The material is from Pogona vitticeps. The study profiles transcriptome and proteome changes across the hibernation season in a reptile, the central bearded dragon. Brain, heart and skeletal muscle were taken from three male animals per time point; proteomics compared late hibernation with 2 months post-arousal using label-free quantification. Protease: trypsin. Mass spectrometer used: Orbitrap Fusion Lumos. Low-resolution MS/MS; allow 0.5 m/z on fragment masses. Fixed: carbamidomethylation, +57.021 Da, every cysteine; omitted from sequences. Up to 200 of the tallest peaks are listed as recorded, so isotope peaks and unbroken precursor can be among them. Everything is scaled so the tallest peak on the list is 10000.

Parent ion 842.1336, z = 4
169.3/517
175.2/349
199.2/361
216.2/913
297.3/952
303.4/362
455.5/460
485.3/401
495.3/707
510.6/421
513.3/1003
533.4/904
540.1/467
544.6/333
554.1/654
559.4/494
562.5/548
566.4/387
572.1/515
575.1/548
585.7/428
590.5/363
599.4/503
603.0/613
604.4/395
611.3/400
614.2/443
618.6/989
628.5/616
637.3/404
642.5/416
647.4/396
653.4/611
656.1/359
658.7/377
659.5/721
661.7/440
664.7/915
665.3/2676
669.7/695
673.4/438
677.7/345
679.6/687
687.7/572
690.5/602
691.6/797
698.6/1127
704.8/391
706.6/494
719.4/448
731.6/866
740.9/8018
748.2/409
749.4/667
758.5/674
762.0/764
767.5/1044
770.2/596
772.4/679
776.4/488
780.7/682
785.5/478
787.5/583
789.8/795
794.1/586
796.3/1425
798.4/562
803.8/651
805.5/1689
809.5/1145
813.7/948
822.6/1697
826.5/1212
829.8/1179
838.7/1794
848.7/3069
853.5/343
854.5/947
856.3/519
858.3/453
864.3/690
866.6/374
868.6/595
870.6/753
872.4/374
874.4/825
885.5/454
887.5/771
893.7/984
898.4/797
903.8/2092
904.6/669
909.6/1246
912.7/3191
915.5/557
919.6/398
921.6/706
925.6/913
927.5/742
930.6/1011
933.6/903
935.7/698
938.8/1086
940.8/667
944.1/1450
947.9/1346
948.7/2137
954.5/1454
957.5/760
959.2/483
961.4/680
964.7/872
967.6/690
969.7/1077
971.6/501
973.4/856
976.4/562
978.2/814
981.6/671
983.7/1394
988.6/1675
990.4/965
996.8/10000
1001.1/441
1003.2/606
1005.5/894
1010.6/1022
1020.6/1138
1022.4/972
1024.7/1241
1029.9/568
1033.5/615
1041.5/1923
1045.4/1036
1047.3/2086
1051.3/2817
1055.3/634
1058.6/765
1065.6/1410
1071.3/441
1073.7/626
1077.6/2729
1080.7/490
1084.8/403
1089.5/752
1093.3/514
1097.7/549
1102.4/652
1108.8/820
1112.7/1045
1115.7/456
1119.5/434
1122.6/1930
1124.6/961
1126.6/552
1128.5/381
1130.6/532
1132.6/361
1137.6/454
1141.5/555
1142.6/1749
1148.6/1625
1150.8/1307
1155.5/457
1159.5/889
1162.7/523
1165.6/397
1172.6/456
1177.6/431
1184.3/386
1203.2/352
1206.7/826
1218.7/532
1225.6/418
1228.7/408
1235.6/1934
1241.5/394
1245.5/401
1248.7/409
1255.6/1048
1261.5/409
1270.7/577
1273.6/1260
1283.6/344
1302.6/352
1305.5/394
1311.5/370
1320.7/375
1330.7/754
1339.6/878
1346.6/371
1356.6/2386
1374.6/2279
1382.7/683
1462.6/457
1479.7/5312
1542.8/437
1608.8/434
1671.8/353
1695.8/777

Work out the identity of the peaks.
mz,ion
175.2,y1 +R
559.4,y4 +QQK
690.5,y5 +M
805.5,y6 +D
933.6,y7 +Q
1020.6,y8 +S
1077.6,y9 +G
1148.6,y10 +A
1235.6,y11 +S
618.6,y11^2
1382.7,y12 +F
1479.7,y13 +P
1608.8,y14 +E
1695.8,y15 +S
848.7,y15^2
912.7,y16^2 +Q
947.9,y17^2 +A
996.8,y18^2 +P
1047.3,y19^2 +T
698.6,y19^3
1112.7,y20^2 +M
1206.7,y22^2 +ST
216.2,b2 +TN
826.5,b8
954.5,b9 +Q
1041.5,b10 +S
1142.6,b11 +T
1273.6,b12 +M
1374.6,b13 +T
1542.8,b15 +PA
944.1,b18^2 +QSE
673.4,y5-NH3
787.5,y6-H2O
915.5,y7-H2O
1130.6,y10-H2O
1124.6,b11-H2O
1255.6,b12-H2O
1356.6,b13-H2O
983.7,b19-H2O^2 or y27^3

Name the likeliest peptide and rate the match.
TNSDSALHQSTMTPAQSEPFSAGSQDMQQKR, probability 0.99

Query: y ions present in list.
y1, y4, y5, y6, y7, y8, y9, y10, y11, y12, y13, y14, y15, y16, y17, y18, y19, y20 and y22.